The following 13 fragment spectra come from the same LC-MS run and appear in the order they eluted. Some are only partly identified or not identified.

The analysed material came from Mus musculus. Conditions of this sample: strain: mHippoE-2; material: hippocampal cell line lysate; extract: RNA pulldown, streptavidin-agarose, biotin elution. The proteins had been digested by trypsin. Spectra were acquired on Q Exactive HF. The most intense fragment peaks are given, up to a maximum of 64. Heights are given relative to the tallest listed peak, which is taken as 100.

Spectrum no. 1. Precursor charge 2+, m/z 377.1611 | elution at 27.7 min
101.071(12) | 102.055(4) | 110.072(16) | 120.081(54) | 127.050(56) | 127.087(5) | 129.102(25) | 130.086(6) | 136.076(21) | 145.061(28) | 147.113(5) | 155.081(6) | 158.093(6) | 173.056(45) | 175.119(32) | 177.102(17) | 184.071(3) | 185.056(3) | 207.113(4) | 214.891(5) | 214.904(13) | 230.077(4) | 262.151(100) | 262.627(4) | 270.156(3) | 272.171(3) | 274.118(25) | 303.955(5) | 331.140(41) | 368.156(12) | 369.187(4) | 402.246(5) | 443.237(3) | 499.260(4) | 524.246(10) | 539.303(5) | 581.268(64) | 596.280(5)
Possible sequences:
1. GDGFDSR [probable]
Chemical formula: C30H44N10O13
Precursor mass error: -1.7 ppm
Ions assigned:
175.119: y1
262.151: y2
524.246: y4
262.627: y4++
581.268: y5
173.056: b2
230.077: b3
158.093: y1-NH3
145.061: a2
368.156: precursor-H2O++
120.081: F immonium

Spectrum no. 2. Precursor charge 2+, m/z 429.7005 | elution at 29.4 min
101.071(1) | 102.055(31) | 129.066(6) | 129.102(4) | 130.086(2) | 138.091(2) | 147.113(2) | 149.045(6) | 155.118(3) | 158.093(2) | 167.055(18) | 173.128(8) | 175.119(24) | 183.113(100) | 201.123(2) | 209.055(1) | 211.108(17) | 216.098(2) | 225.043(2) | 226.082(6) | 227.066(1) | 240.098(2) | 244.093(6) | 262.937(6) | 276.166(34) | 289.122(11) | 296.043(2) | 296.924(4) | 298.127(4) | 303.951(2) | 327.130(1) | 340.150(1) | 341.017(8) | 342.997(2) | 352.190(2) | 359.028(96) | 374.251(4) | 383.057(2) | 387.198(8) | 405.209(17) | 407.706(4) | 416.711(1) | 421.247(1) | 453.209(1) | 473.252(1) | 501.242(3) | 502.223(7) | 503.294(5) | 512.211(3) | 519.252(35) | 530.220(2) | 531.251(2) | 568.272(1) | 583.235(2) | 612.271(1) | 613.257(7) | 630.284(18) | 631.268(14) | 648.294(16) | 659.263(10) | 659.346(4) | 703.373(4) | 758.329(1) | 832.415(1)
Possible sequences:
1. (pyro)-QVENETR [confident]
Chemical formula: C34H55N11O15
Precursor mass error: -1.7 ppm
Ions assigned:
175.119: y1
276.166: y2
405.209: y3
519.252: y4
648.294: y5
211.108: b2
340.150: b3
583.235: b5
158.093: y1-NH3
387.198: y3-H2O
501.242: y4-H2O
502.223: y4-NH3
630.284: y5-H2O
631.268: y5-NH3
183.113: a2
216.098: internal EN-CO
226.082: internal EN-H2O
244.093: internal EN
101.071: Q immonium
102.055: E immonium
Probably co-isolated: QQSLEAEEAKR [z=3] - y3 374.251, y4 503.294, y6 703.373, y7 832.415

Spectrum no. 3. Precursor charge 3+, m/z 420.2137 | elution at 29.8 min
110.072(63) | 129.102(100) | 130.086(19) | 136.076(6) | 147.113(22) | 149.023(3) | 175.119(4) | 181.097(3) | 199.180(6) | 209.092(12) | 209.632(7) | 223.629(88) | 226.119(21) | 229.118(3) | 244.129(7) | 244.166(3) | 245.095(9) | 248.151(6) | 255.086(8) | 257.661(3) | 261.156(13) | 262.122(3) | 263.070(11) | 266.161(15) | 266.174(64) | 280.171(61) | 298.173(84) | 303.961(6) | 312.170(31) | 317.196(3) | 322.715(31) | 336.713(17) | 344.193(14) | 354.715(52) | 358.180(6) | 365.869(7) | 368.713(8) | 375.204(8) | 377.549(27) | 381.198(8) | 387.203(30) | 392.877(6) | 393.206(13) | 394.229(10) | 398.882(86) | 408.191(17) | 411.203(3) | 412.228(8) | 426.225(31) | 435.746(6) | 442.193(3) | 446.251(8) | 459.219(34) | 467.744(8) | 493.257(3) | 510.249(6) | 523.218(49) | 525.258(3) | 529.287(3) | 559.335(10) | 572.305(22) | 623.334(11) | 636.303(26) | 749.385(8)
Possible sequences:
1. HKPM(ox)LIDM(ox)NK [confident]
Chemical formula: C53H91N15O16S2
Precursor mass error: -1.3 ppm
Ions assigned:
147.113: y1
261.156: y2
408.191: y3
523.218: y4
636.303: y5
749.385: y6
266.161: b2
510.249: b4
623.334: b5
312.170: b5++
368.713: b6++
426.225: b7++
129.102: y1-H2O
130.086: y1-NH3
244.129: y2-NH3
344.193: y3-CH4SO
459.219: y4-CH4SO
572.305: y5-CH4SO
248.151: b2-H2O
446.251: b4-CH4SO
559.335: b5-CH4SO
398.882: precursor-CH4SO+++
358.180: internal PM(ox)L
110.072: H immonium

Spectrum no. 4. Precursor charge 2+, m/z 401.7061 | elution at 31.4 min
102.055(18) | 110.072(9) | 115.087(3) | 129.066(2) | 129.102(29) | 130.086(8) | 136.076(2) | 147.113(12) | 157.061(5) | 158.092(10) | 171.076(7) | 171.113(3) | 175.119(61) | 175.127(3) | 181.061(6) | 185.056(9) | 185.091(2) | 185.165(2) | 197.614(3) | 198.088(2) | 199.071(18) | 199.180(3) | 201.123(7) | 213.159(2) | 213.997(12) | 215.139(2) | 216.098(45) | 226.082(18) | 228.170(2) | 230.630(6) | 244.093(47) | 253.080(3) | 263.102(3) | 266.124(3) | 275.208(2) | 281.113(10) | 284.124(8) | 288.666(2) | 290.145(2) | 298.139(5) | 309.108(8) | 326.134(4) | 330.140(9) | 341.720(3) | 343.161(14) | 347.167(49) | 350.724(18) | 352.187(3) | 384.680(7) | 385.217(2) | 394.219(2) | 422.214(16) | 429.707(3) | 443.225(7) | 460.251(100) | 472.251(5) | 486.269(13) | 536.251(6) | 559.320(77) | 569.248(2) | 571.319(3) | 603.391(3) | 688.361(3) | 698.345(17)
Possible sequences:
1. NEVLGDR [confident]
Chemical formula: C32H55N11O13
Precursor mass error: -0.5 ppm
Ions assigned:
175.119: y1
290.145: y2
347.167: y3
460.251: y4
230.630: y4++
559.320: y5
688.361: y6
244.093: b2
343.161: b3
158.092: y1-NH3
330.140: y3-NH3
443.225: y4-NH3
226.082: b2-H2O
326.134: b3-NH3
216.098: a2
171.113: internal LG
185.165: internal VL-CO
213.159: internal VL
102.055: E immonium

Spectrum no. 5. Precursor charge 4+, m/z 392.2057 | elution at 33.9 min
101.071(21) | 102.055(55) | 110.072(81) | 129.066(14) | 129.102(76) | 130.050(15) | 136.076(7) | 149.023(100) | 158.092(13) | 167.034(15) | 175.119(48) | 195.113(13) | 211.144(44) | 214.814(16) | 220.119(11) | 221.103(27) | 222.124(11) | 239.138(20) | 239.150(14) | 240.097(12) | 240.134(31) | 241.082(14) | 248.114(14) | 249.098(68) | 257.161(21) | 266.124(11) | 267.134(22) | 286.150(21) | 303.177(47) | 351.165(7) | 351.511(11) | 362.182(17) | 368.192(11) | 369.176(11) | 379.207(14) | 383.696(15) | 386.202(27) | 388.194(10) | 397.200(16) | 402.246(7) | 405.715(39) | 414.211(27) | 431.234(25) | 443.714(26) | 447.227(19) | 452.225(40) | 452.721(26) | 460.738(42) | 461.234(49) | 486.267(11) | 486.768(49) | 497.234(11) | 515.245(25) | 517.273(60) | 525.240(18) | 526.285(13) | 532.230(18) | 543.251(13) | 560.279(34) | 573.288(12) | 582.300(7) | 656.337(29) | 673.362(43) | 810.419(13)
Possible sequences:
1. KQEELQHLEQQR [confident]
Chemical formula: C65H108N22O23
Precursor mass error: -1.3 ppm
Ions assigned:
175.119: y1
303.177: y2
431.234: y3
560.279: y4
673.362: y5
810.419: y6
405.715: y6++
526.285: y8++
257.161: b2
386.202: b3
515.245: b4
447.227: b7++
158.092: y1-NH3
286.150: y2-NH3
414.211: y3-NH3
543.251: y4-NH3
656.337: y5-NH3
397.200: y6-NH3++
460.738: y7-H2O++
461.234: y7-NH3++
239.150: b2-H2O
240.134: b2-NH3
368.192: b3-H2O
369.176: b3-NH3
497.234: b4-H2O
266.124: internal QH
379.207: internal LQH
101.071: Q immonium
102.055: E immonium
110.072: H immonium

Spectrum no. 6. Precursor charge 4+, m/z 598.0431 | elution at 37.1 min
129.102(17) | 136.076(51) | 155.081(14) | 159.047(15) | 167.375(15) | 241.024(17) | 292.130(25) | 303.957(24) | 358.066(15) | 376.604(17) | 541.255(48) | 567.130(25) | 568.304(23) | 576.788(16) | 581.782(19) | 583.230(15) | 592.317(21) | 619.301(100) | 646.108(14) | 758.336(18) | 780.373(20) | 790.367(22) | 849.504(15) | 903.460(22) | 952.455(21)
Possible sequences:
1. RQLSHDQESVGPPSLDGQHSSK [possible]
Ions assigned:
758.336: y7
576.788: y11++
541.255: b9++
619.301: b11++
129.102: y1-H2O
581.782: b10-H2O++

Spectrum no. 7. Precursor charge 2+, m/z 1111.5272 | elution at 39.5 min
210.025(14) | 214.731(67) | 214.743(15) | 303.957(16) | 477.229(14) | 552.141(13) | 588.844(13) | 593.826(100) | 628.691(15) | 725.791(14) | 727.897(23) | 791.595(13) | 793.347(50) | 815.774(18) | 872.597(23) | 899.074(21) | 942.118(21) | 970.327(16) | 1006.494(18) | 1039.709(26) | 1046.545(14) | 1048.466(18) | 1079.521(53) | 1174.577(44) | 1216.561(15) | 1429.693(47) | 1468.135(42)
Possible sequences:
1. KSTC(cam)SSAAPSAPAPAM(ox)TISENK [possible]
Ions assigned:
477.229: y4
1006.494: y9
1174.577: y11
1429.693: y14
793.347: b8
1048.466: b11
1216.561: b13
1079.521: precursor-CH4SO++

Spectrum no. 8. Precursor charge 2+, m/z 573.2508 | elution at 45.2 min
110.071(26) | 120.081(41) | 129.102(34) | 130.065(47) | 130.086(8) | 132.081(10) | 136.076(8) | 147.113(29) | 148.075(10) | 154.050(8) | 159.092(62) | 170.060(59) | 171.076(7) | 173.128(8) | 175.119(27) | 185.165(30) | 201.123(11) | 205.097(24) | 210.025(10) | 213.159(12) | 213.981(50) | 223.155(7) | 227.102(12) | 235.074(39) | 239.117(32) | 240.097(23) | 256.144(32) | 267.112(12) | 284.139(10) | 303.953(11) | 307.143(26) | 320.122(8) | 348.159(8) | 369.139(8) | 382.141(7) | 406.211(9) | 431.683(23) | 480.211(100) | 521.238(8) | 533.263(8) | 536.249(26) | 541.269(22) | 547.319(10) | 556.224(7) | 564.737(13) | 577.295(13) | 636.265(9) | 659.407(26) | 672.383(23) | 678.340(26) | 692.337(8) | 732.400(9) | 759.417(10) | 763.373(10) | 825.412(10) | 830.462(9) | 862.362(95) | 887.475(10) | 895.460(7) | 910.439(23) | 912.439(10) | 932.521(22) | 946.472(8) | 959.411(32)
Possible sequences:
1. WPPEDDVC(cam)K [confident]
Chemical formula: C50H72N12O17S
Precursor mass error: +1.0 ppm
Ions assigned:
147.113: y1
307.143: y2
406.211: y3
521.238: y4
636.265: y5
862.362: y7
431.683: y7++
959.411: y8
480.211: y8++
284.139: b2
129.102: y1-H2O
130.086: y1-NH3
256.144: a2
564.737: precursor-NH3++
556.224: internal PEDDV
159.092: W immonium

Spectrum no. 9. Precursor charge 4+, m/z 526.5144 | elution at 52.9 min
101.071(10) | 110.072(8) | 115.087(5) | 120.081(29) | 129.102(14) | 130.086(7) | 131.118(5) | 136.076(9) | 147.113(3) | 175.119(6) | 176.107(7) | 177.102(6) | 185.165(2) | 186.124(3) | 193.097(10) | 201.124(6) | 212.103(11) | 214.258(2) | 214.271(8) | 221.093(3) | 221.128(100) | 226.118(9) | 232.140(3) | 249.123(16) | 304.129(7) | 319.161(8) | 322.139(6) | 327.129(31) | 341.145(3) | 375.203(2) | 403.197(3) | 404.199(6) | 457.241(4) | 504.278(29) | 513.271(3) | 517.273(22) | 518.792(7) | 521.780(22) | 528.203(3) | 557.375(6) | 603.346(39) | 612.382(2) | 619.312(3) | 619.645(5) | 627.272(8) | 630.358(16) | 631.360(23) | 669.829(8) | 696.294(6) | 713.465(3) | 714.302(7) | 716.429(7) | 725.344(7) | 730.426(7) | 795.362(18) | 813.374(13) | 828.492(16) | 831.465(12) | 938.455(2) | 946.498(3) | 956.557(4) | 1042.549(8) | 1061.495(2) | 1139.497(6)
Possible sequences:
1. TFSDSTHVSVPNDIVGKGDK [probable]
Chemical formula: C90H143N25O33
Precursor mass error: +0.2 ppm
Ions assigned:
147.113: y1
319.161: y3
504.278: y5
603.346: y6
716.429: y7
1042.549: y10
521.780: y10++
249.123: b2
1061.495: b10
129.102: y1-H2O
130.086: y1-NH3
513.271: y10-NH3++
221.128: a2
186.124: internal GK
212.103: internal PN
327.129: internal PND
110.072: H immonium
120.081: F immonium

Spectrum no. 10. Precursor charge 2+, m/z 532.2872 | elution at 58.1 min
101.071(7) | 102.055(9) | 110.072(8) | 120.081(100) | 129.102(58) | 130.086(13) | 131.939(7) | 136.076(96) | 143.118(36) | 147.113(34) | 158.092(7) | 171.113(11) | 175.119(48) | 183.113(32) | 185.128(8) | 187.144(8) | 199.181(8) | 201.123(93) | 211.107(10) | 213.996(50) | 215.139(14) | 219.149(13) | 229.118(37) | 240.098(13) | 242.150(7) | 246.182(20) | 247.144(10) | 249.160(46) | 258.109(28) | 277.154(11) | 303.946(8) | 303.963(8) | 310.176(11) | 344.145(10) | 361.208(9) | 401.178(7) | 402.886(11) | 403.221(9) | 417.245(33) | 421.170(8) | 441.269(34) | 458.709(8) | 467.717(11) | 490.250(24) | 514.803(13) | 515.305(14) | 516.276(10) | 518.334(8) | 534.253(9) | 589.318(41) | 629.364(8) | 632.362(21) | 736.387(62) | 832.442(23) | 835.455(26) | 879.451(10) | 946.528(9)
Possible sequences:
1. EVVFVEDVK [confident]
Chemical formula: C49H78N10O16
Precursor mass error: +0.1 ppm
Ions assigned:
147.113: y1
246.182: y2
361.208: y3
490.250: y4
589.318: y5
736.387: y6
835.455: y7
229.118: b2
129.102: y1-H2O
130.086: y1-NH3
211.107: b2-H2O
310.176: b3-H2O
102.055: a1
201.123: a2
344.145: internal VED
120.081: F immonium

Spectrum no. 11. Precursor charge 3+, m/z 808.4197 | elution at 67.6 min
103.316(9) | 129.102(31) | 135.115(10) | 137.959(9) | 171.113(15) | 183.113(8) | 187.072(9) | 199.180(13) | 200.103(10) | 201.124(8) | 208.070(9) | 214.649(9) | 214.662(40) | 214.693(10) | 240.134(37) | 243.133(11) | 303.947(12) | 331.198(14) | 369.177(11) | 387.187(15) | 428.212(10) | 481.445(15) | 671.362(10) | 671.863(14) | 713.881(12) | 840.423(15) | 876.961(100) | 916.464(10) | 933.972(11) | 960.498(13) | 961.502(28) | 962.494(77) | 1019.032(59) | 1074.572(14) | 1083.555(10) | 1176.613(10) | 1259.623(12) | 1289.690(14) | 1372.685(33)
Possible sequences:
1. GSLELGNPSAAHLGDELKEVSTAK [probable]
Chemical formula: C103H171N29O38
Precursor mass error: +1.4 ppm
Ions assigned:
1176.613: y11
1289.690: y12
713.881: y13++
876.961: y17++
933.972: y18++
962.494: y19++
1019.032: y20++
1083.555: y21++
387.187: b4
129.102: y1-H2O
201.124: y2-NH3
240.134: b3-H2O
369.177: b4-H2O
171.113: internal LG
243.133: internal LE

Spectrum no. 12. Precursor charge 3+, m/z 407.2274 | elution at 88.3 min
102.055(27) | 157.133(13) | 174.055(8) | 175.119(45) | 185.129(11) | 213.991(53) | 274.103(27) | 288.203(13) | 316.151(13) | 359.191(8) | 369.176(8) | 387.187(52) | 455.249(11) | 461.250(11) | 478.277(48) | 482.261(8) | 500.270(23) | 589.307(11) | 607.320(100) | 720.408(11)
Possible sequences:
1. EKEILFTPSR [probable]
Chemical formula: C55H90N14O17
Precursor mass error: -0.4 ppm
Ions assigned:
175.119: y1
607.320: y5
720.408: y6
387.187: b3
500.270: b4
589.307: y5-H2O
369.176: b3-H2O
482.261: b4-H2O
102.055: a1
359.191: a3

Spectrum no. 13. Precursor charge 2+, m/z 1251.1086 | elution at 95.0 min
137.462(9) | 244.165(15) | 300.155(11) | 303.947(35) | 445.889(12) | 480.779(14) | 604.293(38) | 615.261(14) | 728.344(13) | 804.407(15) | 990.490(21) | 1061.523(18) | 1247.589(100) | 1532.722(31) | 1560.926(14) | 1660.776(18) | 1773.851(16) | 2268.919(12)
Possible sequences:
1. AVEEGELLQDAVGEAWSLGSSEPK [probable]
Chemical formula: C108H169N27O41
Precursor mass error: +2.3 ppm
Ions assigned:
244.165: y2
604.293: y6
804.407: y8
990.490: y9
1061.523: y10
1247.589: y12
1532.722: y15
1660.776: y16
1773.851: y17
300.155: b3
615.261: b6
728.344: b7